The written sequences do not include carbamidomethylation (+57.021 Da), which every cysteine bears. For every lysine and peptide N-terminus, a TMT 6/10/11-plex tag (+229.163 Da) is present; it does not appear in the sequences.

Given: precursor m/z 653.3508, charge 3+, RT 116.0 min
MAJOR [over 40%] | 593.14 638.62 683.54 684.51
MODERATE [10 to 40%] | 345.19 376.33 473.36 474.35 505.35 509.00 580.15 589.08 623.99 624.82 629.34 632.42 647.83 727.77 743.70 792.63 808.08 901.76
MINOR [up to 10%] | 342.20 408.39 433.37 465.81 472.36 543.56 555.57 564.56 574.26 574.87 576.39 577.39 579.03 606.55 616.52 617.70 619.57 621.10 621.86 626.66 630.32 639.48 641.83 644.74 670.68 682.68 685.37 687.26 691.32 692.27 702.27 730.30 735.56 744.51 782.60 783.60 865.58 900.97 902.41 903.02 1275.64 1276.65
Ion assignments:
b1 345.19
y1 376.33
b4^2 408.39
y2 473.36
y2 isotope 474.35
b6^2 509.00
b7-H2O^2 or b7-NH3^2 580.15
b7^2 589.08
b8-H2O^2 629.34
b8^2 638.62
y4 683.54
b10^2 743.70
y5 782.60
y5 isotope 783.60
b8 1275.64
First choice: DWFHNSCVPLPK
Probability correct: 99%
Formula: C85[13C]8H138N20[15N]2O22S; Bond coverage: 7 of 11; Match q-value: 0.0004

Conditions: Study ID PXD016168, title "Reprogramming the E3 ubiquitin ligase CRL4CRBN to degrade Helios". The origin of the sample is Homo sapiens. Cleaved with trypsin. Measured on Orbitrap Fusion Lumos (CID). MS2 resolution: low (0.5 m/z tolerance).